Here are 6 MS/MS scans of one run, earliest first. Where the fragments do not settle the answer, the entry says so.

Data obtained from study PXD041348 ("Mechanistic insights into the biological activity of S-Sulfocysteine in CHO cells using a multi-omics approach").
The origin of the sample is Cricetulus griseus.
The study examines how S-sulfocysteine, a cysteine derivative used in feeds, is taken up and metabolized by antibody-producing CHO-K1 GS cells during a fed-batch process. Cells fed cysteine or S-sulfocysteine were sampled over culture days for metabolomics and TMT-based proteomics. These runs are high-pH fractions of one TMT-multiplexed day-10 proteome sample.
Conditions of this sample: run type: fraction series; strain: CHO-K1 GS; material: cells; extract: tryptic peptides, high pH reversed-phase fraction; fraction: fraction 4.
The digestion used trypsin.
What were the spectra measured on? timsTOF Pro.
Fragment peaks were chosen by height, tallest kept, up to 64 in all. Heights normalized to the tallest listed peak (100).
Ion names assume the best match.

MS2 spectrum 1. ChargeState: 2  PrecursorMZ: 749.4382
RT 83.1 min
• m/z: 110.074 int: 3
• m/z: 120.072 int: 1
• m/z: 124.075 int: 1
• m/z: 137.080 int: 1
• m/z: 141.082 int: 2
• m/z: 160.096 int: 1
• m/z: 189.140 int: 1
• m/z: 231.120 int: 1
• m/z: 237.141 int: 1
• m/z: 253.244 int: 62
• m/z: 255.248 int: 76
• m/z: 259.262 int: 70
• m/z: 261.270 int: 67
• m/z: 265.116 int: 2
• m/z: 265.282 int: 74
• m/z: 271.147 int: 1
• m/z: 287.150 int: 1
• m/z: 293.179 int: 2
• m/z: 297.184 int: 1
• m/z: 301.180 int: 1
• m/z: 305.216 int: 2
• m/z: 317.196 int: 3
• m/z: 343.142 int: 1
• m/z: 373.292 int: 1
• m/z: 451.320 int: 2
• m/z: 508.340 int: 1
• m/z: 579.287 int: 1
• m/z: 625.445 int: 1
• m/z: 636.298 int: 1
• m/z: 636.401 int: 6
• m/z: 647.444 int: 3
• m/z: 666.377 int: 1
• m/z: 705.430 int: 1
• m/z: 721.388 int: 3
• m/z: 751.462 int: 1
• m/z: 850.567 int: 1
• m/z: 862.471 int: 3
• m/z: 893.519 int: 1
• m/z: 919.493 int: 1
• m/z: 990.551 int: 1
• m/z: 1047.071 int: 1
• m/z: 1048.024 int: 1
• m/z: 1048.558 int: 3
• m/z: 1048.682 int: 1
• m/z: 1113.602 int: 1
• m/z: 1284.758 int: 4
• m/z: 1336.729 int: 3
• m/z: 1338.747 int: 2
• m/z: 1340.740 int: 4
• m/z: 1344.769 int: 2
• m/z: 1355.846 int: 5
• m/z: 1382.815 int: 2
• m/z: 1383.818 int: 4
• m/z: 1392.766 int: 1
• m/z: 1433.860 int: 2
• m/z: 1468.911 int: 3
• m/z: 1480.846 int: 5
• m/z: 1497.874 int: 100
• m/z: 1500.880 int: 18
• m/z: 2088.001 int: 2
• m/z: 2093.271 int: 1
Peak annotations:
m/z 305.216: intact tag
m/z 451.320: y1
m/z 508.340: y2
m/z 579.287: b2
m/z 636.298: b3
m/z 636.401: y4
m/z 862.471: b5
m/z 919.493: b6
m/z 990.551: b7
m/z 1497.874: precursor
Peptide matches:
1. [TMTpro]-C[Carbamidomethyl]NGLLGAGK[TMTpro] (70%)
Measured neutral mass: 1496.862 Da

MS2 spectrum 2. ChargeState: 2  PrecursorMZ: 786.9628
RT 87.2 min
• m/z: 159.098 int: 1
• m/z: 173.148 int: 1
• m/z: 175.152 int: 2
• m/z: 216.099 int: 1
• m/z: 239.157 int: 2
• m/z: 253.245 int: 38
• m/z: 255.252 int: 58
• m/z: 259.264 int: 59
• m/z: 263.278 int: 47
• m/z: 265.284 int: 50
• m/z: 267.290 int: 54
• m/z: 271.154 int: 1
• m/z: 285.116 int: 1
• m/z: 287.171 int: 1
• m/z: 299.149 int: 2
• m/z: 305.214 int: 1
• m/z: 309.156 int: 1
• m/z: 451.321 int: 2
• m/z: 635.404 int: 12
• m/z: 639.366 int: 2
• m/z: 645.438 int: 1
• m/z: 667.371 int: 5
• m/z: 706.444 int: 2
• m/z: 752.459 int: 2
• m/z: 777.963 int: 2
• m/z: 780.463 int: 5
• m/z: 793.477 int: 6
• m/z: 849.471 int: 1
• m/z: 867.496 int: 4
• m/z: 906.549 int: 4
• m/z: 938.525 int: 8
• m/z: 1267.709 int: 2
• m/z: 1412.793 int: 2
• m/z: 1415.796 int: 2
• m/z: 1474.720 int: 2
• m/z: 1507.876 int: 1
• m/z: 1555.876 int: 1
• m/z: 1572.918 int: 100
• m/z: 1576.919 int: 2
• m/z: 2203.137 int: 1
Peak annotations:
m/z 305.214: intact tag
m/z 451.321: y1
m/z 635.404: y3
m/z 639.366: a3
m/z 667.371: b3
m/z 706.444: y4
m/z 752.459: a4
m/z 777.963: precursor-H2O^2+
m/z 780.463: b4
m/z 793.477: y5
m/z 849.471: b5-H2O
m/z 867.496: b5
m/z 906.549: y6
m/z 938.525: b6
m/z 1572.918: precursor
Peptide matches:
1. [TMTpro]-SQFISAPSK[TMTpro] (85%)
Modified residues: a TMTpro tag on the N-terminus and a TMTpro tag on K9
Elemental formula: C59[13C]14H119N13[15N]4O20
Measured neutral mass: 1571.911 Da
Cleavage: one end was not made by the enzyme
Order not shown by the fragments: S1-F3, P7-S8

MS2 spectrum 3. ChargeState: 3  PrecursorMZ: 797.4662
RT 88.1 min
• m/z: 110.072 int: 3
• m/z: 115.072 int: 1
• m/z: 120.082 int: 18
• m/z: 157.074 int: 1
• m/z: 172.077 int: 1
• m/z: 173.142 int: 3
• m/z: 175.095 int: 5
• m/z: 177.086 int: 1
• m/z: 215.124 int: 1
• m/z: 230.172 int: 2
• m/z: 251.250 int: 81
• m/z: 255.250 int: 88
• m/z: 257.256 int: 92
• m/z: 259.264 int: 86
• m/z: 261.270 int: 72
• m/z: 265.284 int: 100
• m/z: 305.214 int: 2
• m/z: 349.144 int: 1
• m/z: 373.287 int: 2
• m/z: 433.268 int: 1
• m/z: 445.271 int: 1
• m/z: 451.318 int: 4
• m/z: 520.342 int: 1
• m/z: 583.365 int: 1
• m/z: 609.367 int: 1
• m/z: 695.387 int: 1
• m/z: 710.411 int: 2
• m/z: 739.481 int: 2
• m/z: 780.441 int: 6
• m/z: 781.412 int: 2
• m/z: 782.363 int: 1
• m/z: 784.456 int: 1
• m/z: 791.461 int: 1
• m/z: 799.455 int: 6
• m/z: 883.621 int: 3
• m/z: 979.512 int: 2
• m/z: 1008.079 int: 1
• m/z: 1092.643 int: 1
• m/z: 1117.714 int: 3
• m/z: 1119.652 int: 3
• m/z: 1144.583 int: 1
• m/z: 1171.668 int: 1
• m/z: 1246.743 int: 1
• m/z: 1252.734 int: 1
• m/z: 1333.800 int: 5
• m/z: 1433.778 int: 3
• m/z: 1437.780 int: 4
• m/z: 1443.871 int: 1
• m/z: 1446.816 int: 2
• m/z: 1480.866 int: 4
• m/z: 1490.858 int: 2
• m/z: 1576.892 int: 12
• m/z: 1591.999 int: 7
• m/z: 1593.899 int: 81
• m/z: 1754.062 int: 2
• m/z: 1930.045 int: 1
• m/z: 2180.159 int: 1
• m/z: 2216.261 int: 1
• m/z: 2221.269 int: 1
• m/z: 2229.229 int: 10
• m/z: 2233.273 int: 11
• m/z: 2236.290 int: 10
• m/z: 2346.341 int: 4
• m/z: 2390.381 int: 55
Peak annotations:
m/z 120.082: immonium F
m/z 305.214: intact tag
m/z 433.268: b2
m/z 451.318: y1
m/z 781.412: b6
m/z 791.461: precursor-H2O^3+
m/z 883.621: y2
m/z 979.512: b8
m/z 1008.079: y14^2+
m/z 2390.381: precursor
Peptide matches:
1. [TMTpro]-AGGFGSPTLSQAEK[TMTpro]K[TMTpro] (85%)
Modified residues: a TMTpro tag on the N-terminus, a TMTpro tag on K14 and a TMTpro tag on K15
Elemental formula: C88[13C]21H179N21[15N]6O31
Protein: Replication protein A 32 kDa subunit (Rpa2, A0A8C2LPI9)
Taxon: Cricetulus griseus
Measured neutral mass: 2389.377 Da
Cleavage: one end was not made by the enzyme
Order not shown by the fragments: G3-S6, P7-T8, L9-E13

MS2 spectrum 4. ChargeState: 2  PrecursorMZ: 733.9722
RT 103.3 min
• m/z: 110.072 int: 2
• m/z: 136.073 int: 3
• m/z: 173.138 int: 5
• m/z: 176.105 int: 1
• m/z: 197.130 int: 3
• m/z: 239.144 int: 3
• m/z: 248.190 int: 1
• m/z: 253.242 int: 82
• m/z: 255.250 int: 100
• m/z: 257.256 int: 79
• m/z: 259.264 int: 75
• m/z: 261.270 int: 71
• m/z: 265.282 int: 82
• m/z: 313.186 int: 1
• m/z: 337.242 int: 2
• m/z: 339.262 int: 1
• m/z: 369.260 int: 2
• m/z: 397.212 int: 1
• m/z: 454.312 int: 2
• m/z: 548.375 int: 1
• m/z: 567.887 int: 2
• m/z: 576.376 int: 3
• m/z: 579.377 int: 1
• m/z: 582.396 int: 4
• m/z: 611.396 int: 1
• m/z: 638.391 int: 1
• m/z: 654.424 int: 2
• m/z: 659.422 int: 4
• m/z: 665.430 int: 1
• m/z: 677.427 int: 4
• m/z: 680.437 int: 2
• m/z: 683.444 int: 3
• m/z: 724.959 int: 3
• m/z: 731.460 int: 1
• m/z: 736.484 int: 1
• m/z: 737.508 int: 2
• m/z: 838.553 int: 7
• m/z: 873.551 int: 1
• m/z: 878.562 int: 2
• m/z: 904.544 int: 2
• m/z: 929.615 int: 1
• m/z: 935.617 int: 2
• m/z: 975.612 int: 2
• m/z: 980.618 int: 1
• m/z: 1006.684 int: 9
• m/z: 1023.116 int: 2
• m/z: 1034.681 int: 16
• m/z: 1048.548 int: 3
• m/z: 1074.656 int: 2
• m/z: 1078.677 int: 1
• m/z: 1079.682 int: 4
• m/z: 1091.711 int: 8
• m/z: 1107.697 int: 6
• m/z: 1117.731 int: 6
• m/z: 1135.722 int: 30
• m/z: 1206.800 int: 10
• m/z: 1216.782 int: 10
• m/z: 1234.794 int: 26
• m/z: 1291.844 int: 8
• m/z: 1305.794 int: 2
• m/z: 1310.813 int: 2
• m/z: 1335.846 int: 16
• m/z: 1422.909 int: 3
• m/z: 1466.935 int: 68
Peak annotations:
m/z 659.422: b7-H2O^2+
m/z 724.959: precursor-H2O^2+
m/z 737.508: b1
m/z 838.553: b2
m/z 935.617: b3
m/z 1006.684: a4
m/z 1034.681: b4
m/z 1117.731: b5-H2O
m/z 1135.722: b5
m/z 1206.800: a6
m/z 1216.782: b6-H2O
m/z 1234.794: b6
m/z 1335.846: b7
m/z 1466.935: precursor
Peptide matches:
1. [TMTpro]-K[TMTpro]TPVTVTL (99%)
Modified residues: a TMTpro tag on the N-terminus and a TMTpro tag on K1
Elemental formula: C55[13C]14H121N11[15N]4O18
Measured neutral mass: 1465.930 Da
Cleavage: one end was not made by the enzyme
Order not shown by the fragments: none

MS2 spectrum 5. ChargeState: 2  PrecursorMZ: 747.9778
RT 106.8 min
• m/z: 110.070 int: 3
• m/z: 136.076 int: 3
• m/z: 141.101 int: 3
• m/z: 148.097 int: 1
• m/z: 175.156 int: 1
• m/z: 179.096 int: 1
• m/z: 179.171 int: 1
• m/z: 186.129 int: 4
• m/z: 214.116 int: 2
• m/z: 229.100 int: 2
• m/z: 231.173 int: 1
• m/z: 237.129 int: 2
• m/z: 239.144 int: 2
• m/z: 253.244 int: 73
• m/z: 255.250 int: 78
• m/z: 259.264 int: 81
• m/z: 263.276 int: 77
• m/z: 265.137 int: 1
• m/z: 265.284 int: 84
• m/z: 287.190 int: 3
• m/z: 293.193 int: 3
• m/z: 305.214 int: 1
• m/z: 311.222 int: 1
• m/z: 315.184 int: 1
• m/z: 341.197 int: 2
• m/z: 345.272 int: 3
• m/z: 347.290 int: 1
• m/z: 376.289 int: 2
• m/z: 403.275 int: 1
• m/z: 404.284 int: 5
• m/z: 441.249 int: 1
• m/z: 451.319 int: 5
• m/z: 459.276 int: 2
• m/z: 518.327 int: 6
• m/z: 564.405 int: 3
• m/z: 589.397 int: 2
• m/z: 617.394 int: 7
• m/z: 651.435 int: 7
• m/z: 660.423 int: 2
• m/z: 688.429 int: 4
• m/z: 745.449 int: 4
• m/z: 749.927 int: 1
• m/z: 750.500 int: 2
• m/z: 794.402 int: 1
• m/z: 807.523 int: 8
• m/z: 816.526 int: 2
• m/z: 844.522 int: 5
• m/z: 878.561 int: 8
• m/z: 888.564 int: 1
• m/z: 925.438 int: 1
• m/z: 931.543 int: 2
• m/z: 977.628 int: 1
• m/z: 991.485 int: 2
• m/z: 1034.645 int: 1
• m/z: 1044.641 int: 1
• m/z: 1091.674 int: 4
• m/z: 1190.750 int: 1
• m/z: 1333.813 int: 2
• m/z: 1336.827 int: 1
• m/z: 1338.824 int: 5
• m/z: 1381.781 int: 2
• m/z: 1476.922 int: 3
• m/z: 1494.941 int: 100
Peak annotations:
m/z 305.214: intact tag
m/z 376.289: a1
m/z 404.284: b1
m/z 451.319: y1
m/z 518.327: b2
m/z 564.405: y2
m/z 589.397: a3
m/z 617.394: b3
m/z 651.435: y3
m/z 688.429: b4
m/z 745.449: b5
m/z 750.500: y4
m/z 807.523: y5
m/z 816.526: a6
m/z 844.522: b6
m/z 878.561: y6
m/z 931.543: b7
m/z 977.628: y7
m/z 1044.641: b8
m/z 1091.674: y8
m/z 1494.941: precursor
Peptide matches:
1. [TMTpro]-VNVAGVSLK[TMTpro] (90%)
Modified residues: a TMTpro tag on the N-terminus and a TMTpro tag on K9
Elemental formula: C55[13C]14H121N13[15N]4O18
Measured neutral mass: 1493.941 Da
Cleavage: one end was not made by the enzyme
Order not shown by the fragments: none

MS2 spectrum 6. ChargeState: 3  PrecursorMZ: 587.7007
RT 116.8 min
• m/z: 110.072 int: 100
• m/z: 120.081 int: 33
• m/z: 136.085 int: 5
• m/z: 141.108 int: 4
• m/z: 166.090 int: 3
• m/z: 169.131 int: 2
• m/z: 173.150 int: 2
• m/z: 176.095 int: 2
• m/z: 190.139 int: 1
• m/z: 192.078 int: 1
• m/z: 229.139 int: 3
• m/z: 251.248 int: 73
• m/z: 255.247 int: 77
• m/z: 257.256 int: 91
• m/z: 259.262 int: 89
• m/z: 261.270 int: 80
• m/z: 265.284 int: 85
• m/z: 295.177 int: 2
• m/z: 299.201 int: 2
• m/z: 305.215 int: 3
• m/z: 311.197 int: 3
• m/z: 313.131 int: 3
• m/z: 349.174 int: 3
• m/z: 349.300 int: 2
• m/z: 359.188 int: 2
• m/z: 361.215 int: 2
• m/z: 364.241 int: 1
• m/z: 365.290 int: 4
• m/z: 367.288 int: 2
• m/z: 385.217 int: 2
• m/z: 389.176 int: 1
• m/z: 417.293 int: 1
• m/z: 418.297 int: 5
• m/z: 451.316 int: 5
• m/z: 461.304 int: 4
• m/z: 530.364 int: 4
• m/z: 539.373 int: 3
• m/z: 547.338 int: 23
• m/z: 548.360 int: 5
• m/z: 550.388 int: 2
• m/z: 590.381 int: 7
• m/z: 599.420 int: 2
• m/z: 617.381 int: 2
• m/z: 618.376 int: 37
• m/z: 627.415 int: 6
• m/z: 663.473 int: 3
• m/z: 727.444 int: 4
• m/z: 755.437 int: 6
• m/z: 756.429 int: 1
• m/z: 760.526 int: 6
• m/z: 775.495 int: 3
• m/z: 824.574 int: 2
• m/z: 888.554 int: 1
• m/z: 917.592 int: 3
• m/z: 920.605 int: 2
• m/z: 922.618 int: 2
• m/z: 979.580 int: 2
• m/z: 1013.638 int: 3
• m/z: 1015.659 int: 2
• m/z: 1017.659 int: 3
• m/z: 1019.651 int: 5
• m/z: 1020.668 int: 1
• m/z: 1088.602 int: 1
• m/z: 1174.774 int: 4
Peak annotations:
m/z 110.072: immonium H
m/z 120.081: immonium F
m/z 305.215: intact tag
m/z 418.297: b1
m/z 451.316: y1
m/z 547.338: b2
m/z 550.388: y2
m/z 590.381: a3
m/z 618.376: b3
m/z 663.473: y3
m/z 727.444: a4
m/z 755.437: b4
m/z 760.526: y4
Peptide matches:
1. [TMTpro]-LEAHFVPLVK[TMTpro] (90%)
Modified residues: a TMTpro tag on the N-terminus and a TMTpro tag on K10
Elemental formula: C72[13C]14H139N15[15N]4O19
Measured neutral mass: 1760.080 Da
Cleavage: one end was not made by the enzyme
Order not shown by the fragments: F5-V6